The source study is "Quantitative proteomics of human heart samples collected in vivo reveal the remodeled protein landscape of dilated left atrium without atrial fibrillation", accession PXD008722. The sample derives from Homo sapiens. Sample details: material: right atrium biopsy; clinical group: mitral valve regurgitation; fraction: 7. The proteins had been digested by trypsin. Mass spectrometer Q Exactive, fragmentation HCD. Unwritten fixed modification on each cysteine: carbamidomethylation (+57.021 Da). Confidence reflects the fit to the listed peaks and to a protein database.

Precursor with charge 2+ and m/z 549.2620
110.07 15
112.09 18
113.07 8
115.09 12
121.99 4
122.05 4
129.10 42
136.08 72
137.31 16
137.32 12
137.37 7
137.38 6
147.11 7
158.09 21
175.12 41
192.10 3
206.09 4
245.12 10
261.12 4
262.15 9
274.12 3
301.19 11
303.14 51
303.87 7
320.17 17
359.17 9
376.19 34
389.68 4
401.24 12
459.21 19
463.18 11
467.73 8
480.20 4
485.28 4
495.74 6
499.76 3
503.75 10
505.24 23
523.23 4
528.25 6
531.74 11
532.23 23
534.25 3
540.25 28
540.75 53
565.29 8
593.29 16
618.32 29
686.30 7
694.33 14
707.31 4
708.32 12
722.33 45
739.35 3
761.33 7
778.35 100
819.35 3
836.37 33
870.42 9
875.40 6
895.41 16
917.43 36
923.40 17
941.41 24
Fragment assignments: 175.12: y1 +R; 262.15: y2 +S; 376.19: y3 +N; 505.24: y4 +E; 618.32: y5 +L; 778.35: y6 +C; 389.68: y6 2+; 467.73: y7 2+ +R; 320.17: b2 +YR; 480.20: b3 +C; 593.29: b4 +L; 722.33: b5 +E; 836.37: b6 +N; 923.40: b7 +S; 158.09: y1-NH3; 245.12: y2-NH3; 359.17: y3-NH3; 761.33: y6-NH3; 917.43: y7-NH3; 459.21: y7-NH3 2+; 303.14: b2-NH3; 463.18: b3-NH3; 819.35: b6-NH3; 565.29: a4; 694.33: a5; 895.41: a7; 540.25: prec-H2O 2+; 540.75: prec-NH3 2+; 274.12: CL internal; 112.09: imm R-NH3; 136.08: imm Y
Call: YRCLENSR
Confidence: 99%
Lower-ranked matches: -
Modified residues: only the fixed ones
Theoretical neutral mass: 1096.5084 Da
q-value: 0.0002
Source protein: Laminin subunit beta-1 (LAMB1, P07942)
Location: 737-744